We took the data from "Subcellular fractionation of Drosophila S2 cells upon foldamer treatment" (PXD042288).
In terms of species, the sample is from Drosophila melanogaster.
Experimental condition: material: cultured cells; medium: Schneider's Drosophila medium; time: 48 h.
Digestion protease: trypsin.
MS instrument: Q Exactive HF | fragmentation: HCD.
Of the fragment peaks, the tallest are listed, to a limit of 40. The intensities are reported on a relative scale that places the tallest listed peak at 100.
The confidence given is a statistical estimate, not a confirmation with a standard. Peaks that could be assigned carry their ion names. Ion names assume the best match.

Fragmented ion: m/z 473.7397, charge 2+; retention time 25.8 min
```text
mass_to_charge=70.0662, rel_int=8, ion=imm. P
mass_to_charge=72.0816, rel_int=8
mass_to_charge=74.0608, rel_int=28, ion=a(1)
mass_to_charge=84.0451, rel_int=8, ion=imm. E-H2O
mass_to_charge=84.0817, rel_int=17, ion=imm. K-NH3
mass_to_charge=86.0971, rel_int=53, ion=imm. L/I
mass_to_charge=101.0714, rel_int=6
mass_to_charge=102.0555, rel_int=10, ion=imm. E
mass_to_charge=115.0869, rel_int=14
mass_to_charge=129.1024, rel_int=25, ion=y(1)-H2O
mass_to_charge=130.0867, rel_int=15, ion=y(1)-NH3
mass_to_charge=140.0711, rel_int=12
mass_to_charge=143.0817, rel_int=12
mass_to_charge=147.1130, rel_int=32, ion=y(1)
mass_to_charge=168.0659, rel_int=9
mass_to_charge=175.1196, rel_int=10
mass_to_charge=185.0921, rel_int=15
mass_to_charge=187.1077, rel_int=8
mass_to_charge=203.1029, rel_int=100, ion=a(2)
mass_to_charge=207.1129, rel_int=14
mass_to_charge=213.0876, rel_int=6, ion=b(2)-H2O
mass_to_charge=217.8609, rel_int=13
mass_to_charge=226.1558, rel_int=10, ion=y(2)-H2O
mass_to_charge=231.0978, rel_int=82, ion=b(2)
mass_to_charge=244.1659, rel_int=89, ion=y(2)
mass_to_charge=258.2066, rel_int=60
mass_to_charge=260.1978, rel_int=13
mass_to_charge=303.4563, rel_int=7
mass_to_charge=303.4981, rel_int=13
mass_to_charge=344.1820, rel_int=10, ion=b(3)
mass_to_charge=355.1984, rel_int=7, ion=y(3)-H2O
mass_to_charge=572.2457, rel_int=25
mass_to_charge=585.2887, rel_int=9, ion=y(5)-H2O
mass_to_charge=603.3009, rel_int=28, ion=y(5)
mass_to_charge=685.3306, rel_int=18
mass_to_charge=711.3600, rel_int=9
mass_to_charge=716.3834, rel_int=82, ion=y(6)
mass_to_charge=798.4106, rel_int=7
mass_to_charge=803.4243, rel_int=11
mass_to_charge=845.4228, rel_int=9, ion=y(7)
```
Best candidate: TELETEPK (prob. 0.99)
PTMs: none; Formula: C40H67N9O17; Explained intensity: 69%; Cleavages seen: 5 of 7; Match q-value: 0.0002; Protein's organism: Drosophila melanogaster; Measured neutral mass: 945.465 Da